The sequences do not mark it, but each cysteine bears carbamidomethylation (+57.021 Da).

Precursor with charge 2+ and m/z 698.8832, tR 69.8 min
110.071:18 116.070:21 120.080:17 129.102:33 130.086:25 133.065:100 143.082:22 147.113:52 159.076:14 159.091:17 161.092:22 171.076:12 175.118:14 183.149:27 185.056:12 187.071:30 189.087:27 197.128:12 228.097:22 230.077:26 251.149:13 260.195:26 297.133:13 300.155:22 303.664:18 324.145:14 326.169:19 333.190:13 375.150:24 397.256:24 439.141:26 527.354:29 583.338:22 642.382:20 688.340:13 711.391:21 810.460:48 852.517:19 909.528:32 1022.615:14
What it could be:
* STGELVVQWHLK (99%)
Elemental formula: C64H101N17O18
Mass error: +0.6 ppm
Cleavages seen: 9 of 11
Protein: Large ribosomal subunit protein uL30m (MRPL30, Q8TCC3)
Location: 141-152
Organism: Homo sapiens
Residues the ladder does not order: S1-T2, G3-E4
Assignments: 147.113 is y1; 260.195 is y2; 397.256 is y3; 583.338 is y4; 711.391 is y5; 810.460 is y6; 909.528 is y7; 1022.615 is y8; 189.087 is b2; 375.150 is b4; 129.102 is y1-H2O; 130.086 is y1-NH3; 171.076 is b2-H2O; 228.097 is b3-H2O; 161.092 is a2; 159.076 is int TG; 187.071 is int GE; 251.149 is int HL; 300.155 is int GEL; 324.145 is int WH; 110.071 is imm. H; 159.091 is imm. W

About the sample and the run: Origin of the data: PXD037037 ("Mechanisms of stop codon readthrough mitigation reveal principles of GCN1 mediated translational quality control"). Organisms in this study: Caenorhabditis elegans and Homo sapiens. The proteins had been digested by trypsin. Run on Q Exactive HF, fragmented with HCD.